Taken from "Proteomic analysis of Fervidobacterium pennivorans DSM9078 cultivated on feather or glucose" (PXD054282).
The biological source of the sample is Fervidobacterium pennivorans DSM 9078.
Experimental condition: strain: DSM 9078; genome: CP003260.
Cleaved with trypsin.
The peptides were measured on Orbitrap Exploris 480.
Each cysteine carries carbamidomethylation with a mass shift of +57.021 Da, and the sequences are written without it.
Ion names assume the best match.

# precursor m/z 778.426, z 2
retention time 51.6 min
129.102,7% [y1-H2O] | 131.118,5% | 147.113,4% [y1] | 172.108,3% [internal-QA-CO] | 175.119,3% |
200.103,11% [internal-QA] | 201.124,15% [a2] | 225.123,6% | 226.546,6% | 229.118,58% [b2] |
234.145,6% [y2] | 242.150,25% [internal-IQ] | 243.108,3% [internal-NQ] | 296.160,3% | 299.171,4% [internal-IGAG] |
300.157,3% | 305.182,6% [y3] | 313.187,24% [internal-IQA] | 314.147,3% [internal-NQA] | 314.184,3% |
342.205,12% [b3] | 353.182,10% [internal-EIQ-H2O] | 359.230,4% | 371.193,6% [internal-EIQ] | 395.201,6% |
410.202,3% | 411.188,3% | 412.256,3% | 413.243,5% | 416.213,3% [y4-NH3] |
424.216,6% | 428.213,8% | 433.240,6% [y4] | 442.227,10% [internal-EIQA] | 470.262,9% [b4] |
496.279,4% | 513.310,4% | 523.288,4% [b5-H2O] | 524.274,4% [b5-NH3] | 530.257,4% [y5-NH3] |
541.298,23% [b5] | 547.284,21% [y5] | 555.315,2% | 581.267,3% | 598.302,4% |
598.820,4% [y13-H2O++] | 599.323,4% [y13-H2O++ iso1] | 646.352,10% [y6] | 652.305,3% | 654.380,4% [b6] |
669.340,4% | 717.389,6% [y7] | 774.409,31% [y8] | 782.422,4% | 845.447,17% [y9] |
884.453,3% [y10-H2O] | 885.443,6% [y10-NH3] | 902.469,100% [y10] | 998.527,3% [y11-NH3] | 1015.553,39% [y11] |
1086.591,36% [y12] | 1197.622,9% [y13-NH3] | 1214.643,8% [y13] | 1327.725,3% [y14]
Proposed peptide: VEIQAIGAGAVNQASK (very high, 99%)
Formula: C66H114N20O23
Calculated monoisotopic mass: 1554.8366 Da
Explained intensity: 85%
Bond coverage: 14 of 15
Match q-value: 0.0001
Precursor neutral mass: 1554.837 Da